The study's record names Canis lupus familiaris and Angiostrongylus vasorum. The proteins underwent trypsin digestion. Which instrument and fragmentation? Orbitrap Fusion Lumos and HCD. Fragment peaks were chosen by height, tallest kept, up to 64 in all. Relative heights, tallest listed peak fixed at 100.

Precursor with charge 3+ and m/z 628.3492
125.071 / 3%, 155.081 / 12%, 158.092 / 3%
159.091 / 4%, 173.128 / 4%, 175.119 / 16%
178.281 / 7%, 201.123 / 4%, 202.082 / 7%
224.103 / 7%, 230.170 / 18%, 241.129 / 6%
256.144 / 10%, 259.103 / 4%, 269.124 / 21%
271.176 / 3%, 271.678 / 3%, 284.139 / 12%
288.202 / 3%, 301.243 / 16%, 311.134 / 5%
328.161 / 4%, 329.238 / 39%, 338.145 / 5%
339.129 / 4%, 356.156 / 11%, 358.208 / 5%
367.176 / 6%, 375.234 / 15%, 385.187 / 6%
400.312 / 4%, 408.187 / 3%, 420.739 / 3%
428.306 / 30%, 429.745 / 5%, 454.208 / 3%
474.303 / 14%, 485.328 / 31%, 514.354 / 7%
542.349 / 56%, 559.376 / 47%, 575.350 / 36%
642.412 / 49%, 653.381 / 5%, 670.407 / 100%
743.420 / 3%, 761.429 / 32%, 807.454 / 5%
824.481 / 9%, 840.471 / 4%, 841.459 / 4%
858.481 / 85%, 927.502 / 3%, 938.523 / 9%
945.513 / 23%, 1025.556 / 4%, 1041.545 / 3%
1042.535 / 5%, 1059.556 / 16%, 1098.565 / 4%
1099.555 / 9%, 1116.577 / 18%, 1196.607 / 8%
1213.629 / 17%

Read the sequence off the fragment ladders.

With m/z 628.3492 and charge 3+, the precursor has a neutral mass of 1882.026 Da.

y series (read from the C-terminus; start 19.018, water plus a proton):
y1 175.119: +156.101 = R
y2 288.202: +113.083 = L/I
y3 375.234: +87.032 = S
y4 474.303: +99.069 = V
y5 575.350: +101.047 = T
y6 761.429: +186.079 = W
y7 858.481: +97.052 = P
y8 945.513: +87.032 = S
y9 1059.556: +114.043 = N
y10 1116.577: +57.021 = G
y11 1213.629: +97.052 = P
From: last y ion; to: whole peptide (MH+); difference: 669.40 = unidentified residues

b series, N-terminal residue first, counted from a proton (1.007):
b1 329.238: +328.231 = V with the terminal +229.16
b2 428.306: +99.068 = V
b3 485.328: +57.022 = G
b4 542.349: +57.021 = G
b5 670.407: +128.058 = Q
b7 824.481: +154.074 = a mass that would fit G + P
b8 938.523: +114.042 = N
b9 1025.556: +87.033 = S

Match: (tmt)-VVGGQPGNSPWTVSLR, calculated mass 1882.026 Da. The steps do not tell L from I, so the letters chosen there are not shown by the ladders.

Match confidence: 99%
Fragment ions:
  155.08 internal PG
  158.09 y1-NH3
  159.09 imm W
  173.13 internal TV-CO
  175.12 y1
  201.12 internal TV
  202.08 internal NS
  230.17 intact tag
  256.14 internal PW-CO
  259.10 internal GNS
  269.12 internal PGN
  271.18 y2-NH3
  284.14 internal PW
  288.20 y2
  301.24 a1
  329.24 b1
  356.16 internal PGNS
  358.21 y3-NH3
  367.18 internal PWT-H2O
  375.23 y3
  385.19 internal PWT
  400.31 a2
  420.74 y7-H2O^2
  428.31 b2
  429.75 y7^2
  474.30 y4
  485.33 b3
  514.35 a4
  542.35 b4
  575.35 y5
  642.41 a5
  653.38 b5-NH3
  670.41 b5
  743.42 y6-H2O
  761.43 y6
  807.45 b7-NH3
  824.48 b7
  840.47 y7-H2O
  841.46 y7-NH3
  858.48 y7
  927.50 y8-H2O
  938.52 b8
  945.51 y8
  1025.56 b9
  1041.55 y9-H2O
  1042.54 y9-NH3
  1059.56 y9
  1098.57 y10-H2O
  1099.56 y10-NH3
  1116.58 y10
  1196.61 y11-NH3
  1213.63 y11